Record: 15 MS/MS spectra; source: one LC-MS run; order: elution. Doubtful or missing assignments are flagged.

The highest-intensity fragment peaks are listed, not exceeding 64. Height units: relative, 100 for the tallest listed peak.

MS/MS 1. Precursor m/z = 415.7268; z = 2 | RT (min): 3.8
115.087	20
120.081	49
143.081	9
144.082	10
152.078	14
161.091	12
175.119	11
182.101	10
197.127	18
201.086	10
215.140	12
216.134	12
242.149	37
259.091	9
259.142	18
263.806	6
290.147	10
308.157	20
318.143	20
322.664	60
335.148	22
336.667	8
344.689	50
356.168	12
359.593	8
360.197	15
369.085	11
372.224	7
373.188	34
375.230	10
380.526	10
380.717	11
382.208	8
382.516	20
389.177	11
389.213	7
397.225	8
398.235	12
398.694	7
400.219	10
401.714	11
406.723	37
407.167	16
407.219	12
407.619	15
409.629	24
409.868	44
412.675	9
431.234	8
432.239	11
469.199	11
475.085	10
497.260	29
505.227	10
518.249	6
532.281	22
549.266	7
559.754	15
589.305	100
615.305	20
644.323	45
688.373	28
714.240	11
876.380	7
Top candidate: AAVGTAGQR
Probability: 99%
Theoretical neutral mass: 829.4406 Da | Explained intensity: 32% | Bond coverage: 6 of 8 | Order taken from the database: G7-Q8
Peak assignments: 115.087 [a2] | 143.081 [b2] | 175.119 [y1] | 242.149 [b3] | 344.689 [y7(2+)] | 360.197 [y3] | 372.224 [a5] | 382.208 [b5-H2O] | 400.219 [b5] | 406.723 [parent-H2O(2+)] | 407.219 [parent-NH3(2+)] | 431.234 [y4] | 532.281 [y5] | 589.305 [y6] | 688.373 [y7]

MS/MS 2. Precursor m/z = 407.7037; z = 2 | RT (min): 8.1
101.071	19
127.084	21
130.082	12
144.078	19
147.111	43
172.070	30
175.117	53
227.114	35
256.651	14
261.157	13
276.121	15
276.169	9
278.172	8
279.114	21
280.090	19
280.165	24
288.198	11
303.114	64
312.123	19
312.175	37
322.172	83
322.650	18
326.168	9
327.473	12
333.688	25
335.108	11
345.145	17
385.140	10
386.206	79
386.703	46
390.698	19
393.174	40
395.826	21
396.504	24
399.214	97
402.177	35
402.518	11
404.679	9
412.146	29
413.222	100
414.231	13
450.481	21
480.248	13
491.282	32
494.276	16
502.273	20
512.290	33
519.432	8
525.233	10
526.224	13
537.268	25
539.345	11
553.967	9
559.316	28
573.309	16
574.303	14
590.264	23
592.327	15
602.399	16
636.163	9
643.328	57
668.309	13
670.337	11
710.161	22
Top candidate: (carb)-GAMVTHR
Probability: 90%
Theoretical neutral mass: 813.3916 Da | Explained intensity: 33% | Bond coverage: 5 of 6 | Order taken from the database: G1-A2
Peak assignments: 144.078 [a2] | 172.070 [b2] | 175.117 [y1] | 256.651 [y4(2+)] | 303.114 [b3] | 312.175 [y2] | 322.172 [y5(2+)] | 402.177 [b4] | 413.222 [y3] | 494.276 [y4-H2O] | 512.290 [y4] | 643.328 [y5]

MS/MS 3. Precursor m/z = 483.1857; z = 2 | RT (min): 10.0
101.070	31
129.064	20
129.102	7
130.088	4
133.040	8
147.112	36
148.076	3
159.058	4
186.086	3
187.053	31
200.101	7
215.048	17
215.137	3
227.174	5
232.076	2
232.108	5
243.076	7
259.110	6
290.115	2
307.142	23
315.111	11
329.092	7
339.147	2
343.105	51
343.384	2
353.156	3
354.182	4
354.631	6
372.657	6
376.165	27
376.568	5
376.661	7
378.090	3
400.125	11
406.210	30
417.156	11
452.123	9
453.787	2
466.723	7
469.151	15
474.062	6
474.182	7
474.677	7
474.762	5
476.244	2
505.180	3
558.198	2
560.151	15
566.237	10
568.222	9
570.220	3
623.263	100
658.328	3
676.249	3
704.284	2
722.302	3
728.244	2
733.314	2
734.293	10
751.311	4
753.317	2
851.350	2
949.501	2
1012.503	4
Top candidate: C(pyrocam)AQGC(cam)VC(cam)K
Probability: 75%
Peak assignments: 101.070 [Imm-Q] | 129.102 [y1-H2O] | 130.088 [y1-NH3] | 147.112 [y1] | 186.086 [internal QG] | 187.053 [a2] | 200.101 [internal AQ] | 215.048 [b2] | 290.115 [y2-NH3] | 307.142 [y2] | 315.111 [a3] | 343.105 [b3] | 376.165 [y6(2+)] | 400.125 [b4] | 406.210 [y3] | 417.156 [internal AQGC(cam)] | 474.182 [parent-H2O(2+)] | 474.677 [parent-NH3(2+)] | 560.151 [b5] | 566.237 [y4] | 623.263 [y5] | 734.293 [y6-NH3] | 751.311 [y6]

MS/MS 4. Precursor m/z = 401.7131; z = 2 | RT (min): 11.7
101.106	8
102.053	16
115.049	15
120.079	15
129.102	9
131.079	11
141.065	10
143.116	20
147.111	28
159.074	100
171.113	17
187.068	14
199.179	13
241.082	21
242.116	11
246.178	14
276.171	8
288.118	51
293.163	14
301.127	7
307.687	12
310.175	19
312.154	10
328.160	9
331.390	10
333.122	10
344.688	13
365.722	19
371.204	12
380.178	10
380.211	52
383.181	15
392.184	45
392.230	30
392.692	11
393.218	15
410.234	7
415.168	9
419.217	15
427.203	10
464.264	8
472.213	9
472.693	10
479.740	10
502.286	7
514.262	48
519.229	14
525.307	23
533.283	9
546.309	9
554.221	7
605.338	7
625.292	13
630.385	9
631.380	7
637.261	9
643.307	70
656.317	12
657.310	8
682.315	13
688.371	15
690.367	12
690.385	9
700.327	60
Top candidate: (carb)-AYHAGLK
Probability: 25%
Peak assignments: 101.106 [Imm-K] | 115.049 [b1] | 129.102 [y1-H2O] | 147.111 [y1] | 344.688 [y6(2+)] | 415.168 [b3] | 525.307 [y5] | 688.371 [y6]

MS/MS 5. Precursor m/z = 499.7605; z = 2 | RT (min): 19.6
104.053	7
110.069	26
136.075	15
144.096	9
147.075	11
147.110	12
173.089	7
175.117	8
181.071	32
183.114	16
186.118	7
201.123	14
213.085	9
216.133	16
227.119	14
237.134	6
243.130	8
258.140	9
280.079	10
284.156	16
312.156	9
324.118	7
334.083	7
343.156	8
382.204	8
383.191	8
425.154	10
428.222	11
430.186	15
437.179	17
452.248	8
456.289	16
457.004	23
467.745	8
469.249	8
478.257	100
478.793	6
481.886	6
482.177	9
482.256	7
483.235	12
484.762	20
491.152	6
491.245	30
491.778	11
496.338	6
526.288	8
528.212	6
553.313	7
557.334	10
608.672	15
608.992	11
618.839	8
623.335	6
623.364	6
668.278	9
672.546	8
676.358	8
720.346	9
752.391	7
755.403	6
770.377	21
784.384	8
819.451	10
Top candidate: (carb)-HNFTPLAR
Probability: 45%
Peak assignments: 110.069 [Imm-H] | 175.117 [y1] | 181.071 [b1] | 425.154 [b3-NH3] | 456.289 [y4] | 491.245 [parent-NH3(2+)] | 557.334 [y5]

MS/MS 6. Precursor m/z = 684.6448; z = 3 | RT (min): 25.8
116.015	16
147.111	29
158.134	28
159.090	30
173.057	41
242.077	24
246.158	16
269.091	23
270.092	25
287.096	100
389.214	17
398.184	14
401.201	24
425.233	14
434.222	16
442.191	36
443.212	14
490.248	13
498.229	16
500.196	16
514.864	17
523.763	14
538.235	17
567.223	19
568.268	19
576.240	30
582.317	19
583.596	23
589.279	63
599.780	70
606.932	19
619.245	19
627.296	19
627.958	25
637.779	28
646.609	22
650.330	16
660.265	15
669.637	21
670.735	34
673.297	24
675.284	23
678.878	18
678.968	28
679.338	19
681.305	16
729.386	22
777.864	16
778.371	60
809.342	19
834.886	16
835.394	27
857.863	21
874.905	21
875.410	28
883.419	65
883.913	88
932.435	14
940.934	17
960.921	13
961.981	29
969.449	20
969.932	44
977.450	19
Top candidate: N(deam)GNPNGEGLPHWPEYNQK
Probability: 80%
Competing matches: NGN(deam)PNGEGLPHWPEYNQK, 5%
Localization is not certain.
Peak assignments, taking the likeliest candidate: 147.111 [y1] | 159.090 [Imm-W] | 173.057 [b2] | 269.091 [b3-H2O] | 287.096 [b3] | 389.214 [y3] | 568.268 [internal PNGEGL] | 576.240 [internal WPEY] | 589.279 [y15(3+)] | 599.780 [y9(2+)] | 627.296 [y16(3+)] | 637.779 [b12(2+)] | 678.968 [parent-NH3(3+)] | 777.864 [y13(2+)] | 778.371 [y6] | 834.886 [y14(2+)] | 835.394 [y14(2+) iso1] | 874.905 [y15-NH3(2+)] | 875.410 [y15-NH3(2+) iso1] | 883.419 [y15(2+)] | 883.913 [y15(2+) iso1]

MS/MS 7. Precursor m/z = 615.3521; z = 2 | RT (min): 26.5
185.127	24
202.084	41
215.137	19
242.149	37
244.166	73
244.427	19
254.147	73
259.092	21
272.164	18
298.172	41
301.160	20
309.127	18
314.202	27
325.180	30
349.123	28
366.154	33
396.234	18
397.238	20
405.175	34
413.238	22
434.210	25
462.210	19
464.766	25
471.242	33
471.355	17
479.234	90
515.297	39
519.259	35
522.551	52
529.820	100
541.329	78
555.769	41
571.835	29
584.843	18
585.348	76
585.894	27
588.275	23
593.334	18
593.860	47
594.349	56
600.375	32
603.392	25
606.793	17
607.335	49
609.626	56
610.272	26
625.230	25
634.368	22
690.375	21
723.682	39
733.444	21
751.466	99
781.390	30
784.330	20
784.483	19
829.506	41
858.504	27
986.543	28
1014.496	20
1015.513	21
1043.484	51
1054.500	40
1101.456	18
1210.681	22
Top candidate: (carb)-QHGIPIPVTPK
Probability: 85%
Theoretical neutral mass: 1228.6928 Da | Explained intensity: 25% | Bond coverage: 6 of 10 | Order taken from the database: P5-I6, P7-T9, P10-K11
Peak assignments: 244.166 [y2] | 309.127 [b2] | 349.123 [b3-NH3] | 366.154 [b3] | 462.210 [b4-NH3] | 479.234 [b4] | 529.820 [y10(2+)] | 541.329 [y5] | 751.466 [y7] | 986.543 [b9]

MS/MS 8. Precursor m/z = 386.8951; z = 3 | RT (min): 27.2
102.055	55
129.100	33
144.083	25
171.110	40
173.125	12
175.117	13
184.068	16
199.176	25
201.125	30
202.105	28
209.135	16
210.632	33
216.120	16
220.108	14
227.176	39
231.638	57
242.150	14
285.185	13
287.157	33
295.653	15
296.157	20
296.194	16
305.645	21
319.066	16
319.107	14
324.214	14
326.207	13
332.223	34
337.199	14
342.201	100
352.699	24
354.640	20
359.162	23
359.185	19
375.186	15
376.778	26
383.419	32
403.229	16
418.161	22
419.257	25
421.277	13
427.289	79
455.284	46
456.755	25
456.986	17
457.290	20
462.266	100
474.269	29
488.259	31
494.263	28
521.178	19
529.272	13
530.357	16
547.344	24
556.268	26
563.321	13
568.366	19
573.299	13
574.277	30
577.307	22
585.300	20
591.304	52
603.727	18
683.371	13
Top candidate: ILDLIESGKK(carb)
Probability: 85%
Competing matches: ILDLIESGK(carb)K, 5%
Localization is not certain.
Theoretical neutral mass: 1157.6656 Da | Explained intensity: 37% | Bond coverage: 5 of 9 | Order taken from the database: S7-K10
Peak assignments, taking the likeliest candidate: 102.055 [Imm-E] | 227.176 [b2] | 231.638 [y4(2+)] | 296.157 [y5(2+)] | 342.201 [b3] | 352.699 [y6(2+)] | 427.289 [a4] | 455.284 [b4] | 462.266 [y4] | 568.366 [b5] | 573.299 [y5-H2O] | 574.277 [y5-NH3] | 591.304 [y5]

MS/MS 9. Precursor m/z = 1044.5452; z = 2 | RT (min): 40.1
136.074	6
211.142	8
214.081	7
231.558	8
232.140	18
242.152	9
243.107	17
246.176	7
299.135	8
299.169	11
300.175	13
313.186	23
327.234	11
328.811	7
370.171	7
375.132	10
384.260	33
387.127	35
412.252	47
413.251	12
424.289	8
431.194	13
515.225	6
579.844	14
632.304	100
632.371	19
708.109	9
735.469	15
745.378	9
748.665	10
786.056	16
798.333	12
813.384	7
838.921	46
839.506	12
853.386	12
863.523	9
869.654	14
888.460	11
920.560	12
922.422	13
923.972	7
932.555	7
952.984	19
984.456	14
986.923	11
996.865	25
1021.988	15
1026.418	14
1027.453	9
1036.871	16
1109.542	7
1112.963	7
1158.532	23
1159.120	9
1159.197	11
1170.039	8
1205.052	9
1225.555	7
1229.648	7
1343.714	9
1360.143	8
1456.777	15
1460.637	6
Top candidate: AIGAVPLIQGEYMIPC(cam)EKV
Probability: 90%
Theoretical neutral mass: 2087.0795 Da | Explained intensity: 41% | Bond coverage: 8 of 18 | Order taken from the database: A1-G3, P6-I8, E11-M13, P15-V19
Peak assignments: 136.074 [Imm-Y] | 242.152 [b3] | 299.169 [internal IQG] | 313.186 [b4] | 384.260 [a5] | 412.252 [b5] | 515.225 [internal PC(cam)EK] | 632.304 [y5] | 735.469 [b8] | 745.378 [y6] | 838.921 [y14(2+)] | 863.523 [b9] | 888.460 [y15(2+)] | 920.560 [b10] | 923.972 [y16(2+)] | 1225.555 [y10] | 1343.714 [b13] | 1456.777 [b14]

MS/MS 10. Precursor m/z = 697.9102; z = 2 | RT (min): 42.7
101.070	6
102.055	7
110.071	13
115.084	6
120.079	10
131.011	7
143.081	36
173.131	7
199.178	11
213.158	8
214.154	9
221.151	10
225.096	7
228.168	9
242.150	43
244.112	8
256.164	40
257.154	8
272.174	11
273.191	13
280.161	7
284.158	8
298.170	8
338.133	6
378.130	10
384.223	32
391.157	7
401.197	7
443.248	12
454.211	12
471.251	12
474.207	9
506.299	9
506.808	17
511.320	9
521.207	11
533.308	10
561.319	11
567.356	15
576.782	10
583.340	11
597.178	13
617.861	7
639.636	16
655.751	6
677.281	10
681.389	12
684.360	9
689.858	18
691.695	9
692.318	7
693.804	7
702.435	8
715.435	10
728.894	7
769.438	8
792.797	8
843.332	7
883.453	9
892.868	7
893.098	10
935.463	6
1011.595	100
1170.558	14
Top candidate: (carb)-VLQPTVFPVVPR
Probability: 85%
Theoretical neutral mass: 1393.8082 Da | Explained intensity: 37% | Bond coverage: 6 of 11 | Order taken from the database: P4-V6, P8-V10, P11-R12
Peak assignments: 101.070 [Imm-Q] | 120.079 [Imm-F] | 143.081 [b1] | 228.168 [a2] | 256.164 [b2] | 272.174 [y2] | 384.223 [b3] | 506.299 [y9(2+)] | 561.319 [y10-H2O(2+)] | 567.356 [y5] | 617.861 [y11-H2O(2+)] | 681.389 [b6] | 1011.595 [y9]

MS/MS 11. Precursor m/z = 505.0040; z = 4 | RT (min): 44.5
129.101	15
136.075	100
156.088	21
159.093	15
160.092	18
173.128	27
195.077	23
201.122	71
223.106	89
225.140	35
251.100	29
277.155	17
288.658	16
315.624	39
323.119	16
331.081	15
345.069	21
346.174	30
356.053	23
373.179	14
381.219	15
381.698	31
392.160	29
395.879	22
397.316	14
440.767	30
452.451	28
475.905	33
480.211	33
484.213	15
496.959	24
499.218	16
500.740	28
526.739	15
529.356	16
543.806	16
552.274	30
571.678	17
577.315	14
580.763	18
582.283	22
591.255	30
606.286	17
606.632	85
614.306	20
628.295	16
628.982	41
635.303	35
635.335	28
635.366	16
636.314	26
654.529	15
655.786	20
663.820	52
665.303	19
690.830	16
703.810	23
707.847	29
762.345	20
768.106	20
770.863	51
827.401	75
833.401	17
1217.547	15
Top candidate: unassigned

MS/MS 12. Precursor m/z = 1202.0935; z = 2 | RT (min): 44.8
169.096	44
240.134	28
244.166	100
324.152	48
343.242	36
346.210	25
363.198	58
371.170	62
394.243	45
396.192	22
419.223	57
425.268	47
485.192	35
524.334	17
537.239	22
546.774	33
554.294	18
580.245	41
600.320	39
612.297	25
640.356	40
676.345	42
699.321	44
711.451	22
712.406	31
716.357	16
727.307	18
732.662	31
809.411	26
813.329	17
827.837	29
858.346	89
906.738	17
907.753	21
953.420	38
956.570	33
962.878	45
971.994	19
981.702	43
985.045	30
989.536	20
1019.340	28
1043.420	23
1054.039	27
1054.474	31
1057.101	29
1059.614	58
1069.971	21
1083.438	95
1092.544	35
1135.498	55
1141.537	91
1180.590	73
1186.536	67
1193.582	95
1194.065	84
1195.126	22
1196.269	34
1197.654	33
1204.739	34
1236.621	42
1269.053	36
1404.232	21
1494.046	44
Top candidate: (carb)-LNDGHFMPVLGFGTYAPAEVPK
Probability: 30%
Peak assignments: 244.166 [y2] | 580.245 [b5] | 640.356 [y6] | 699.321 [a6] | 727.307 [b6] | 858.346 [b7] | 971.994 [y18-H2O(2+)] | 1054.474 [b9] | 1193.582 [parent-NH3(2+)] | 1236.621 [y12]

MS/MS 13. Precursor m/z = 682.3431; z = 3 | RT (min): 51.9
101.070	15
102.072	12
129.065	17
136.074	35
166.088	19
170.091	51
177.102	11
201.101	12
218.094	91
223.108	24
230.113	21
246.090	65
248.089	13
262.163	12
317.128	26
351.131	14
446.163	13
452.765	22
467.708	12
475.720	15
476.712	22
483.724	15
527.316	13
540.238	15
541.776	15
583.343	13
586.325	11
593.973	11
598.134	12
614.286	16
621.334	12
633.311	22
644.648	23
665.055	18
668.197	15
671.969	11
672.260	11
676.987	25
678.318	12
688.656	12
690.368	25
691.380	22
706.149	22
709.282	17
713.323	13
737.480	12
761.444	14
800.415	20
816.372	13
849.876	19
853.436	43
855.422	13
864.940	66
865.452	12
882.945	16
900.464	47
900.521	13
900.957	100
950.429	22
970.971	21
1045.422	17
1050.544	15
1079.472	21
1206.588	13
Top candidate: no peptide assigned

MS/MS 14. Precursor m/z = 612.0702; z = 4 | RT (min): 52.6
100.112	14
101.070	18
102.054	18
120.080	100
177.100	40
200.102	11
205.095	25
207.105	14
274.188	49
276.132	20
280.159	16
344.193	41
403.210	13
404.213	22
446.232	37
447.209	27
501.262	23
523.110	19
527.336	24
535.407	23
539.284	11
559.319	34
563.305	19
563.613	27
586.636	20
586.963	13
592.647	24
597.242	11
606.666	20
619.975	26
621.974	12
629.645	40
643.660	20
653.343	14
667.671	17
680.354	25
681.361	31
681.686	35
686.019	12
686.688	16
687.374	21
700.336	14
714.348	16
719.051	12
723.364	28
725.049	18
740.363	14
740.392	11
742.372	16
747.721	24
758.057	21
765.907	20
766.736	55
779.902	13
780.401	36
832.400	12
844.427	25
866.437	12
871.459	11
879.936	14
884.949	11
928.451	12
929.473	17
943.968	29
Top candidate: unidentified

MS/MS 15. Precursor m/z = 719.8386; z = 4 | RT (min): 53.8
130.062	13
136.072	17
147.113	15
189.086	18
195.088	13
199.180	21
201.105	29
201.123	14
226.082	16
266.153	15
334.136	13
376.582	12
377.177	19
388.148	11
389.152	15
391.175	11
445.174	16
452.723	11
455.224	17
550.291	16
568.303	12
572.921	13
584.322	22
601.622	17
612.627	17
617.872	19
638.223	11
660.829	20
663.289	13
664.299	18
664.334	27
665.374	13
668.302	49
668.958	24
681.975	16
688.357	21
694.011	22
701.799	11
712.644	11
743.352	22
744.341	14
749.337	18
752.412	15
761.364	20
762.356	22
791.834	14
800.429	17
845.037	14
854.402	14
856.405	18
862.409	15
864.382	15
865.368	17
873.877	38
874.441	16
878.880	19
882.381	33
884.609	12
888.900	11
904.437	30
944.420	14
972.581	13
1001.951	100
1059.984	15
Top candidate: none found

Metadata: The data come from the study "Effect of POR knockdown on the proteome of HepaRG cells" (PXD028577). The sample under study is from Homo sapiens. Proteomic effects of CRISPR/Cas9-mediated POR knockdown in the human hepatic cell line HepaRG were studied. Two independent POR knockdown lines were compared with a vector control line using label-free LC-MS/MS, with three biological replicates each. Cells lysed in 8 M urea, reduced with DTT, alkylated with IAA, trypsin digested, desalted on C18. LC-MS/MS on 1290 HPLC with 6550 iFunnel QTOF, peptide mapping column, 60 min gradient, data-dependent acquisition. Sample conditions: strain: HepaRG; material: differentiated HepaRG cells. Digestion was done with trypsin. Instrument | 6550 iFunnel Q-TOF LC/MS.